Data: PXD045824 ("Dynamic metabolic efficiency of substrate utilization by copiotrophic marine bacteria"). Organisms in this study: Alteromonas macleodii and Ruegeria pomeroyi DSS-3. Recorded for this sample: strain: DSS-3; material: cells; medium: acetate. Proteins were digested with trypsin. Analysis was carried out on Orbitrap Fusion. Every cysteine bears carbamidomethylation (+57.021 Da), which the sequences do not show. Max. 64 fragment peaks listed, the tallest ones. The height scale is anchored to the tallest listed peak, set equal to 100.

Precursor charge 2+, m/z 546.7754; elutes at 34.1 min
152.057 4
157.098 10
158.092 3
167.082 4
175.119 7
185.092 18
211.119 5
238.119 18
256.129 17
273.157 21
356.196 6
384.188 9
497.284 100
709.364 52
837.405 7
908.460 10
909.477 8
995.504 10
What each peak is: y1 +R 175.12; y5 497.28; y7 +PD 709.36; y9 +AQ 908.46; b2 +PS 185.09; b3 +A 256.13; b4 +Q 384.19; y1-NH3 158.09; b2-H2O 167.08; b3-H2O 238.12; a2 157.10; a4 356.20
Top hit: PSAQPDPAGPR, probability 0.99
PTMs: none
Calculated mass: 1091.5360 Da
Precursor error: +0.3 ppm
Matched intensity: 82%
Cleavages seen: 5 of 10
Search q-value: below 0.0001
Source protein: Thioesterase domain-containing protein (SPO0776, Q5LVC6)
Species: Ruegeria pomeroyi